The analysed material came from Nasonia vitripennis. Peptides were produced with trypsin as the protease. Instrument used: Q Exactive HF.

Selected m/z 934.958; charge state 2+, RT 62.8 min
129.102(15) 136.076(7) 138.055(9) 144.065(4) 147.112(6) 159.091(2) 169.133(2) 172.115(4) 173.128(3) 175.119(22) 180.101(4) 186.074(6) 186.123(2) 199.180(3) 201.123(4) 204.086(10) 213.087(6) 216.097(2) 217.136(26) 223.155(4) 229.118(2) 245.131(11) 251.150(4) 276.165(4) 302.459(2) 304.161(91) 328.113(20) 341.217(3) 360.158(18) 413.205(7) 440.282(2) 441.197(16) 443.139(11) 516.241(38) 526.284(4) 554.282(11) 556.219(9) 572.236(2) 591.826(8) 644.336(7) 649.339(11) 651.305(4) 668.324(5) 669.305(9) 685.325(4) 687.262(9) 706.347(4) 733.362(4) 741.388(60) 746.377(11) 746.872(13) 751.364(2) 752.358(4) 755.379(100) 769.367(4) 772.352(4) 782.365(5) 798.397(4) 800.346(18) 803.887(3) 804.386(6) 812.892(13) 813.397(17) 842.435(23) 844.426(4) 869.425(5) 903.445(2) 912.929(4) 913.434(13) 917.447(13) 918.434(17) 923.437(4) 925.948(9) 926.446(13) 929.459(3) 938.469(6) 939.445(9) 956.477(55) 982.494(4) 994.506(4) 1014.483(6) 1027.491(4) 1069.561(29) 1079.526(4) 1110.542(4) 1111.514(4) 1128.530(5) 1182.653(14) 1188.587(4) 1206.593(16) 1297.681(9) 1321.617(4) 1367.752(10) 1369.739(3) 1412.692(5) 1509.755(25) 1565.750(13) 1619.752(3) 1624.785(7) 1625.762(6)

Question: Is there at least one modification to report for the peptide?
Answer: No, nothing to report.

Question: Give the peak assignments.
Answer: {"175.119": "y1", "201.123": "int LD-CO", "213.087": "int DP", "216.097": "int NT", "217.136": "a2", "229.118": "int LD", "245.131": "b2", "304.161": "y2", "328.113": "int DPD", "341.217": "int LIN", "360.158": "b3", "441.197": "int LDPD", "443.139": "int DPDD", "516.241": "y4", "526.284": "y9-H2O 2+", "554.282": "int PDDLI", "572.236": "b5", "591.826": "y10 2+", "644.336": "y5", "649.339": "y11 2+", "668.324": "int PDDLIN", "687.262": "b6", "741.388": "y6", "746.377": "y13-H2O 2+", "746.872": "y13-NH3 2+", "755.379": "y13 2+", "772.352": "a7", "800.346": "b7", "803.887": "y14-H2O 2+", "804.386": "y14-NH3 2+", "812.892": "y14 2+", "813.397": "y14 2+ isotope", "842.435": "y7", "913.434": "b8", "925.948": "prec-H2O 2+", "926.446": "prec-NH3 2+", "938.469": "y8-H2O", "939.445": "y8-NH3", "956.477": "y8", "1069.561": "y9", "1128.530": "b10", "1182.653": "y10", "1297.681": "y11", "1412.692": "y12", "1509.755": "y13", "1565.750": "b14", "1624.785": "y14"}

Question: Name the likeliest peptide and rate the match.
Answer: MLDPDDLINTPKPDER 99%